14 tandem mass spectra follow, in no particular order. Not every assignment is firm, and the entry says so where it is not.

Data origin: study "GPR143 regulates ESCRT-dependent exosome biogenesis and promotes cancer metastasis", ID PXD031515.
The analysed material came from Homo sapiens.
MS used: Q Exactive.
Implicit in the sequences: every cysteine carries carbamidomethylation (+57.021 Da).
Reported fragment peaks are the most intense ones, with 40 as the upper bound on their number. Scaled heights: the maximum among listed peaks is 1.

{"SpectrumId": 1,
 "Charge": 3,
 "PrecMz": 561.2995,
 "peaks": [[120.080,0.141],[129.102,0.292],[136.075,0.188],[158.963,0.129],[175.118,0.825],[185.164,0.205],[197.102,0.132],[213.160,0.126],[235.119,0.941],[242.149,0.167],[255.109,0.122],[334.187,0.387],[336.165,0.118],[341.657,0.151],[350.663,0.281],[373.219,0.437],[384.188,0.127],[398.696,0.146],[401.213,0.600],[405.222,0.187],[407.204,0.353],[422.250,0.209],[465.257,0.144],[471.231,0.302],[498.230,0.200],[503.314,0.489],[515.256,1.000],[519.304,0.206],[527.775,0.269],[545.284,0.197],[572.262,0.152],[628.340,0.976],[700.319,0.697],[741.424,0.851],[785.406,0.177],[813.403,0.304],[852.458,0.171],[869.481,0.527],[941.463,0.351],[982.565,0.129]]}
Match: GRPCTQLQLLNPER, 99%
Monoisotopic mass: 1680.8730 Da
Matched intensity: 63%
From protein: Sacsin (SACS, Q9NZJ4)
Ions assigned: 515.256: y4, 628.340: y5, 741.424: y6, 175.118: y1, 700.319: b6, 401.213: y3, 869.481: y7, 407.204: b7^2+, 941.463: b8, 813.403: b7, 350.663: b6^2+, 527.775: b9^2+, 498.230: y4-NH3, 785.406: a7, 852.458: y7-NH3, 242.149: int. QL, 572.262: b5, 341.657: b6-H2O^2+, 197.102: b2-NH3, 982.565: y8, 384.188: y3-NH3

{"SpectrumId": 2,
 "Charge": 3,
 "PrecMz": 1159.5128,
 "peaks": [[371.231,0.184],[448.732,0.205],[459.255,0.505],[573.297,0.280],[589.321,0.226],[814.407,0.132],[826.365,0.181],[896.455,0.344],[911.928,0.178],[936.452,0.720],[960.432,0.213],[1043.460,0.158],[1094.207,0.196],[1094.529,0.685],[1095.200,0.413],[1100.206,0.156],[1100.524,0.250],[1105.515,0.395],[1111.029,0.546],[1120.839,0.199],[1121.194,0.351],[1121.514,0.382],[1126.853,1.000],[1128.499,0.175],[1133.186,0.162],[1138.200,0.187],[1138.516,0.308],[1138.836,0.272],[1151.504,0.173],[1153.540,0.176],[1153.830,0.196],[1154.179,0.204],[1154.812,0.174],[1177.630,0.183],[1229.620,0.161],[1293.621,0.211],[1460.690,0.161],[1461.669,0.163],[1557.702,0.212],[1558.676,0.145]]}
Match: unknown

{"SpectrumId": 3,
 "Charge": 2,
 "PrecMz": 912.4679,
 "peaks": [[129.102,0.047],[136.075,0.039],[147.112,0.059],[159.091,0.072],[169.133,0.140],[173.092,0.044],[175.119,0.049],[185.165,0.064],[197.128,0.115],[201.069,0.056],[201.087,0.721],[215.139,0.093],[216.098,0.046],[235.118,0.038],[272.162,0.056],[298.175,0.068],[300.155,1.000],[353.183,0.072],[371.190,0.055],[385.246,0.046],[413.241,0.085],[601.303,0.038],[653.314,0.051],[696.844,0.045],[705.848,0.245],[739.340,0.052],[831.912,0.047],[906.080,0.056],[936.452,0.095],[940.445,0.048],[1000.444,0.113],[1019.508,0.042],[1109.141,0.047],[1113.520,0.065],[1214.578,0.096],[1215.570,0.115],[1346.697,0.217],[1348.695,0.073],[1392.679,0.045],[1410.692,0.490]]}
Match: AEVIPVTLAM[Oxidation]ENTYQK with an M+1 precursor, 99%
Monoisotopic mass: 1821.9183 Da
Matched intensity: 84%
From protein: Very large A-kinase anchor protein (CRYBG3, Q68DQ2)
Ions assigned: 300.155: b3, 201.087: b2, 1410.692: y12, 705.848: y12^2+, 1346.697: y12-CH4SO, 169.133: int. PV-CO, 197.128: int. PV, 1215.570: y10 13C, 1000.444: y8, 1214.578: y10, 936.452: y8-CH4SO, 215.139: int. TL, 413.241: b4, 298.175: int. PVT, 1113.520: y9, 147.112: y1, 272.162: a3, 653.314: y5, 129.102: y1-H2O, 216.098: int. NT, 385.246: a4, 1392.679: y12-H2O, 696.844: y12-H2O^2+, 173.092: a2, 136.075: imm(Y)

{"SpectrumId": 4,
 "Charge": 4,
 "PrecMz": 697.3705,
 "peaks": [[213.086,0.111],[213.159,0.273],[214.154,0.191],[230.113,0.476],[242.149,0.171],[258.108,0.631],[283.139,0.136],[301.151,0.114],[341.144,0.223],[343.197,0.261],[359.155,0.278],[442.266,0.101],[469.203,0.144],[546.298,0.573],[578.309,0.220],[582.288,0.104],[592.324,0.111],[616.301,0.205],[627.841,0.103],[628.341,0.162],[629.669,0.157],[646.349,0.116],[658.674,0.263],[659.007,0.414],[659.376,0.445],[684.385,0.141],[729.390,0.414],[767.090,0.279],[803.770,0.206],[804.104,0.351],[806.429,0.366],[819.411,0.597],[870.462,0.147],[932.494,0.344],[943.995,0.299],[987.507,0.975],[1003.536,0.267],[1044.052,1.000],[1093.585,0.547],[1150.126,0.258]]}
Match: DAATQLVLSFQPRAFHALCLGSGGLR with an M+1 precursor, 99%
Monoisotopic mass: 2784.4494 Da
Matched intensity: 86%
From protein: G-protein coupled receptor 143 (GPR143, P51810)
Ions assigned: 1044.052: y19^2+, 987.507: y18^2+, 258.108: b3, 819.411: y8, 546.298: y6, 1093.585: y20^2+, 230.113: a3, 659.376: y7, 659.007: y18^3+ 13C, 729.390: y20^3+, 806.429: y15^2+, 932.494: y9, 943.995: y17^2+, 767.090: y21^3+, 359.155: b4, 213.159: int. LV, 1003.536: y10, 658.674: y18^3+, 343.197: int. TQL, 1150.126: y21^2+, 341.144: b4-H2O, 214.154: int. QL-CO, 242.149: int. QL, 629.669: y17^3+, 870.462: y16^2+, 469.203: b5-H2O, 283.139: int. ATQ-H2O, 301.151: int. ATQ, 582.288: b6-H2O, 442.266: int. TQLV

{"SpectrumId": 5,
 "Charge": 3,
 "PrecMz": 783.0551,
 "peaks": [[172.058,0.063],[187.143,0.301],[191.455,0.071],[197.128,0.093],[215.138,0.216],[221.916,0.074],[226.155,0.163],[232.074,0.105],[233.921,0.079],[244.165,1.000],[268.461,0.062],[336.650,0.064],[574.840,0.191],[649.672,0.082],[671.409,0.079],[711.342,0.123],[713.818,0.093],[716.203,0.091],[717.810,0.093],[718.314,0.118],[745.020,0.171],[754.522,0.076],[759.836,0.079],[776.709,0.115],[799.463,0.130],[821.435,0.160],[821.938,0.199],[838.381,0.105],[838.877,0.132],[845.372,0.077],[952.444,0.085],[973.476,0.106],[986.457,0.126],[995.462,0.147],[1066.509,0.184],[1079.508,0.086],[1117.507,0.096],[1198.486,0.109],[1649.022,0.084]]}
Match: no peptide assigned

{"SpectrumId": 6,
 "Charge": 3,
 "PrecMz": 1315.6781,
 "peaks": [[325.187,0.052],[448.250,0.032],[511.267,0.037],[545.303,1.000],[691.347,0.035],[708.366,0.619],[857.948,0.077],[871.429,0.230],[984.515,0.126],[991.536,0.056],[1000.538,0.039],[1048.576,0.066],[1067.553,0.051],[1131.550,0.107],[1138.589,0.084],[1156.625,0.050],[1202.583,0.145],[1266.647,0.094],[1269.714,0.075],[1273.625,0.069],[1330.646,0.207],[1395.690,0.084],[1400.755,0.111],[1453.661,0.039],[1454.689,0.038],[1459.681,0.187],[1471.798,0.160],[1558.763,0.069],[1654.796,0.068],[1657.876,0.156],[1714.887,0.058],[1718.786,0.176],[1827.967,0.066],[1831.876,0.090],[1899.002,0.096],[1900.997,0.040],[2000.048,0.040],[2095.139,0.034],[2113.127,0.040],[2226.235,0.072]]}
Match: SAGLSTILLYHIMAWGLATLLCVEGAAM[Oxidation]LYYPSVSR with an M+1 precursor, 99%
Monoisotopic mass: 3943.0086 Da
Matched intensity: 95%
From protein: G-protein coupled receptor 143 (GPR143, P51810)
Ions assigned: 545.303: y5, 708.366: y6, 871.429: y7, 1330.646: y12, 1459.681: y13, 1718.786: y15, 1471.798: b14, 1657.876: b15, 1202.583: y10, 984.515: y8, 1400.755: b13, 1131.550: y9, 1899.002: b18, 1266.647: y12-CH4SO, 1831.876: y16, 1395.690: y13-CH4SO, 1138.589: y10-CH4SO, 857.948: b16^2+, 1269.714: b12, 2226.235: b21, 1273.625: y11, 1558.763: y14, 1654.796: y15-CH4SO, 1827.967: b17, 1714.887: b16, 991.536: b19-H2O^2+, 1067.553: y9-CH4SO, 1156.625: b11, 2113.127: b20, 2000.048: b19, 1000.538: b19^2+, 1454.689: y26-NH3^2+, 691.347: y6-NH3, 2095.139: b20-H2O, 448.250: y4

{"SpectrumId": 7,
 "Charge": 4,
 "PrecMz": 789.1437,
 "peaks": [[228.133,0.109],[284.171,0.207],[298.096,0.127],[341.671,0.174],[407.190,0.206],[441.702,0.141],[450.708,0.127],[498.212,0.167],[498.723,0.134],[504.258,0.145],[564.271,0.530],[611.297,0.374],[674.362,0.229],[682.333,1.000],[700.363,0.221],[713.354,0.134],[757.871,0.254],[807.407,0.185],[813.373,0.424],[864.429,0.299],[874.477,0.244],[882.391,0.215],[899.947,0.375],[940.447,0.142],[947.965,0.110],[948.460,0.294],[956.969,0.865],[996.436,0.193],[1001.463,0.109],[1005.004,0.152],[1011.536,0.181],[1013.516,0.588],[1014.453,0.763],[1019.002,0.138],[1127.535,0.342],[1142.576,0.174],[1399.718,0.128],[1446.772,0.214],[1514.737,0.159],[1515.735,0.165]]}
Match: HCTVLAMSNLLNANVDSGLMHSIGLGYHK with an M+1 precursor, 99%
Monoisotopic mass: 3151.5365 Da
Matched intensity: 96%
From protein: Neurofibromin (NF1, P21359)
Ions assigned: 682.333: b6, 956.969: y18^2+, 1014.453: b9, 1013.516: y19^2+, 564.271: b10^2+, 813.373: b7, 899.947: y17^2+, 611.297: b5, 1127.535: b10, 864.429: y16^2+, 948.460: y18-NH3^2+, 757.871: y14^2+, 874.477: y8, 674.362: y6, 700.363: y13^2+, 882.391: b8-H2O, 284.171: y2, 407.190: b7^2+, 996.436: b9-H2O, 807.407: y15^2+, 1011.536: y9, 341.671: b6^2+, 1142.576: y10, 498.212: b4, 1515.735: y14 13C, 1514.737: y14, 1005.004: y19-NH3^2+, 504.258: y4, 940.447: b18-H2O^2+, 441.702: b8-H2O^2+, 498.723: b9-H2O^2+, 713.354: b13^2+, 1399.718: y13, 450.708: b8^2+, 298.096: b2, 947.965: y18-H2O^2+, 228.133: int. NL

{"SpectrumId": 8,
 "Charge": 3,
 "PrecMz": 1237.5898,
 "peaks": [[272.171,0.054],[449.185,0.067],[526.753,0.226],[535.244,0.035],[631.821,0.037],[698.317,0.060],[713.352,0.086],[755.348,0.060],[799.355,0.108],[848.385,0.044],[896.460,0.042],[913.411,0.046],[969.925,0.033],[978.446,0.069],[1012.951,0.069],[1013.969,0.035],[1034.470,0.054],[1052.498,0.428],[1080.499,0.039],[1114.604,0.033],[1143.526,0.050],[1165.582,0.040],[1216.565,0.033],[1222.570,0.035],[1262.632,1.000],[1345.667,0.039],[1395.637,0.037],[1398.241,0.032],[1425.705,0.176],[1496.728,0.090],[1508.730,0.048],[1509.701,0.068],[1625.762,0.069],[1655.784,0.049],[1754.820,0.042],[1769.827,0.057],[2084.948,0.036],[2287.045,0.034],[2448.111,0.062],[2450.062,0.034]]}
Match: no confident match

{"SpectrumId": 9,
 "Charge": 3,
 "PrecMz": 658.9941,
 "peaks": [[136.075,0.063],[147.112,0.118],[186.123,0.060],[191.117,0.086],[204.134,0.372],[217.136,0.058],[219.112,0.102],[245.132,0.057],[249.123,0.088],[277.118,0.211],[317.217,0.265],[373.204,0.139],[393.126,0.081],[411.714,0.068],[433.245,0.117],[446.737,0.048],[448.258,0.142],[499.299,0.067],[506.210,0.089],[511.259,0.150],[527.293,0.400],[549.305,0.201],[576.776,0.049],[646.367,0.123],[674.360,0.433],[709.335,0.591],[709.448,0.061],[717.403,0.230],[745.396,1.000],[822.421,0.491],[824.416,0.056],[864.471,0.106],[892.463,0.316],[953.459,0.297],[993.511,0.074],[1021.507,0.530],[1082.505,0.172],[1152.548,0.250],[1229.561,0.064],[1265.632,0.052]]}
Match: REGALFAFEMLCTMLGK with an M+1 precursor, 99%
Monoisotopic mass: 1972.9573 Da
Matched intensity: 96%
From protein: Stalled ribosome sensor GCN1 (GCN1, Q92616)
Ions assigned: 745.396: b7, 709.335: y6, 1021.507: b9, 822.421: y7, 674.360: b6, 527.293: b5, 204.134: y2, 892.463: b8, 953.459: y8, 317.217: y3, 1152.548: b10, 717.403: a7, 277.118: int. FE, 549.305: y5, 1082.505: y9, 511.259: b9^2+, 448.258: y4, 373.204: b7^2+, 646.367: a6, 147.112: y1, 864.471: a8, 219.112: int. FA, 506.210: int. MLCT, 249.123: int. FE-CO, 191.117: int. FA-CO, 393.126: int. CTM, 993.511: a9, 411.714: y7^2+, 499.299: a5, 1229.561: y10, 186.123: y2-H2O, 217.136: int. ML-CO, 245.132: int. ML, 1265.632: b11, 576.776: b10^2+, 446.737: b8^2+

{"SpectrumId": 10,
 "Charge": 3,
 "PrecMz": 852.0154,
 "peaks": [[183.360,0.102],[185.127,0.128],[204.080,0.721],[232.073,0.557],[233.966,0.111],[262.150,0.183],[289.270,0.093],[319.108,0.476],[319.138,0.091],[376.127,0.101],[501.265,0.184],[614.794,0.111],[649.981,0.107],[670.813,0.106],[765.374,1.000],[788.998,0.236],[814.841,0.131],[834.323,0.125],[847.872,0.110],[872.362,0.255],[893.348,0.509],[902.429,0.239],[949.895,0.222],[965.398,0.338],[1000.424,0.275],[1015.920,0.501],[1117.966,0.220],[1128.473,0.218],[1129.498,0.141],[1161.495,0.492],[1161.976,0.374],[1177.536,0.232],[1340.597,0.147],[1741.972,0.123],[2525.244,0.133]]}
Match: CASGFTGEDCQYSTSHPCFVSR with an M+1 precursor, 99%
Monoisotopic mass: 2552.0155 Da
Matched intensity: 63%
Ions assigned: 765.374: y6, 204.080: a2, 232.073: b2, 1015.920: y17^2+, 1161.495: y20^2+, 319.108: b3, 965.398: y16^2+, 872.362: y14^2+, 902.429: y7, 1177.536: y10, 1117.966: y19^2+, 262.150: y2, 1340.597: y11, 814.841: y13^2+, 670.813: y11^2+, 376.127: b4

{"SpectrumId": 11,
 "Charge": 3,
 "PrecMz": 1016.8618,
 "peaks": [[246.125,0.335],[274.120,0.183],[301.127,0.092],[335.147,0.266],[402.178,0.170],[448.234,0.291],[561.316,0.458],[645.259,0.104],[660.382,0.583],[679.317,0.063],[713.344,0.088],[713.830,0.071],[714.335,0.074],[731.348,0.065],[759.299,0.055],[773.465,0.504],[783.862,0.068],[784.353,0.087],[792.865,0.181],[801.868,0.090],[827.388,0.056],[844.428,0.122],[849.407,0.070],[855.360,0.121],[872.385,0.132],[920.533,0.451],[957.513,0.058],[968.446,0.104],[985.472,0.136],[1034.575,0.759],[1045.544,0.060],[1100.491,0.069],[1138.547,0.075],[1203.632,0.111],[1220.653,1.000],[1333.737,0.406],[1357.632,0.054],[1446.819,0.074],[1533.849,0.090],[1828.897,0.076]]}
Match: CLQNENLIDKESASLLWNFIVLLCR, 99%
Monoisotopic mass: 3047.5572 Da
Matched intensity: 92%
From protein: Protein transport protein Sec16A (SEC16A, O15027)
Ions assigned: 1220.653: y9, 1034.575: y8, 660.382: y5, 773.465: y6, 561.316: y4, 920.533: y7, 1333.737: y10, 246.125: a2, 448.234: y3, 335.147: y2, 274.120: b2, 792.865: b14-H2O^2+, 402.178: b3, 985.472: b8, 872.385: b7, 855.360: b7-NH3, 1203.632: y9-NH3, 968.446: b8-NH3, 645.259: b5, 301.127: int. WN, 801.868: b14^2+, 1533.849: y12, 1828.897: b16, 1138.547: b19^2+, 1446.819: y11, 714.335: b12-H2O^2+ 13C, 713.830: b12-H2O^2+, 849.407: b15-H2O^2+, 1100.491: b9, 679.317: b11^2+, 759.299: b6, 1357.632: b11

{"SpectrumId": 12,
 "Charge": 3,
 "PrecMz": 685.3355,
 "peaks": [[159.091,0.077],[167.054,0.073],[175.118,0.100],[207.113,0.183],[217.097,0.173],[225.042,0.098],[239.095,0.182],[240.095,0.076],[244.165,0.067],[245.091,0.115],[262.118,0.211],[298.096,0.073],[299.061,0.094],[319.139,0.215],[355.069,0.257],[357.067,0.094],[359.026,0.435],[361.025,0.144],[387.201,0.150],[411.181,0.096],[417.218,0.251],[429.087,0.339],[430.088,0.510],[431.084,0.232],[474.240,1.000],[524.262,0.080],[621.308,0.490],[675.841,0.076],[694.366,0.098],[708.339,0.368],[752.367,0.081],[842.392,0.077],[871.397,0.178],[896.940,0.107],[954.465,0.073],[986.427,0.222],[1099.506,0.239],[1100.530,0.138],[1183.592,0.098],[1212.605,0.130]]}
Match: FNGLLCHILDYSFGGGAGR, 99%
Monoisotopic mass: 2052.9840 Da
Matched intensity: 55%
From protein: Neurogenic locus notch homolog protein 1 (NOTCH1, P46531)
Ions assigned: 474.240: y6, 621.308: y7, 708.339: y8, 417.218: y5, 1099.506: y11, 986.427: y10, 319.139: b3, 262.118: b2, 871.397: y9, 387.201: int. LLC, 1212.605: y12, 245.091: b2-NH3, 896.940: y17^2+, 175.118: y1, 1183.592: b10, 411.181: int. LCH, 524.262: int. LLCH, 842.392: b7, 298.096: int. CH

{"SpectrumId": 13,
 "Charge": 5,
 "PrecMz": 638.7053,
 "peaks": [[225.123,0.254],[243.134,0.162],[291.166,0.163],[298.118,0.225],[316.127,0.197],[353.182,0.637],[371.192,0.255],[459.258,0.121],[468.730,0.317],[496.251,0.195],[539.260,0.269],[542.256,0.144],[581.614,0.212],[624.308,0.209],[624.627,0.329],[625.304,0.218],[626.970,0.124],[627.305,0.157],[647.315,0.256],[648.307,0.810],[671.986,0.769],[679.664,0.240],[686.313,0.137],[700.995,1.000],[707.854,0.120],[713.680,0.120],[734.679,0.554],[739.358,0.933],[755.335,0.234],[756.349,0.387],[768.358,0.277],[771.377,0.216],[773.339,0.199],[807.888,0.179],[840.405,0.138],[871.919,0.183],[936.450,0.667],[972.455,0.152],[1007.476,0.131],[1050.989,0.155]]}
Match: EIQWESLTTSAAEGAHPSPLM[Oxidation]PHENPASGK with an M+1 precursor, 99%
Monoisotopic mass: 3187.4880 Da
Matched intensity: 84%
From protein: G-protein coupled receptor 143 (GPR143, P51810)
Ions assigned: 700.995: y21^3+, 739.358: y14^2+, 648.307: y19^3+, 671.986: y20^3+, 936.450: y9, 353.182: b3-H2O, 734.679: y22^3+, 756.349: b6-H2O 13C, 624.627: y18^3+, 468.730: y9^2+, 768.358: y23^3+, 539.260: b4-H2O, 647.315: y12^2+, 371.192: b3, 225.123: b2-H2O, 755.335: b6-H2O, 298.118: int. WE-H2O, 581.614: y17^3+, 773.339: b6, 316.127: int. WE, 871.919: y17^2+, 807.888: y15^2+, 291.166: y3, 243.134: b2, 1050.989: y21^2+, 542.256: int. PSPLM[Oxidation], 686.313: b5, 1007.476: y20^2+, 459.258: y5

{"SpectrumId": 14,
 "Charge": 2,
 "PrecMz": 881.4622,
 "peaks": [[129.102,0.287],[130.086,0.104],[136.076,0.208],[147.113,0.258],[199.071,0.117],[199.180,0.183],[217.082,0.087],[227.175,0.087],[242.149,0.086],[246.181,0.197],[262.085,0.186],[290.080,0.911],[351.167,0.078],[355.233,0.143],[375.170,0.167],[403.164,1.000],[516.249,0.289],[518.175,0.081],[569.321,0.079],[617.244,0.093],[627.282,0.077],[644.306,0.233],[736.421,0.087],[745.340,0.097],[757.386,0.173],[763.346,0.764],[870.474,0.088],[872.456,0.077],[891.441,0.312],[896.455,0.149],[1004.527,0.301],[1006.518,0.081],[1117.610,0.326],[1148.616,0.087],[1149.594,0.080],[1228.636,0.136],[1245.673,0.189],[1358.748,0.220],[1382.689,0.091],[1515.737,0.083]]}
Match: CEILQLLKPMCEVK with an M+1 precursor, 99%
Monoisotopic mass: 1759.9035 Da
Matched intensity: 86%
From protein: Serine-protein kinase ATM (ATM, Q13315)
Ions assigned: 403.164: b3, 290.080: b2, 763.346: y6, 1117.610: y9, 891.441: y7, 1004.527: y8, 516.249: b4, 129.102: y1-H2O, 147.113: y1, 644.306: b5, 1358.748: y11, 246.181: y2, 1245.673: y10, 262.085: a2, 199.180: int. IL-CO, 757.386: b6, 375.170: a3, 355.233: int. ILQ, 1228.636: y10-NH3, 130.086: y1-NH3, 745.340: y6-H2O, 617.244: int. PMCEV, 870.474: b7, 736.421: y12^2+, 227.175: int. IL, 242.149: int. LQ, 1515.737: b12, 518.175: int. PMCE, 627.282: b5-NH3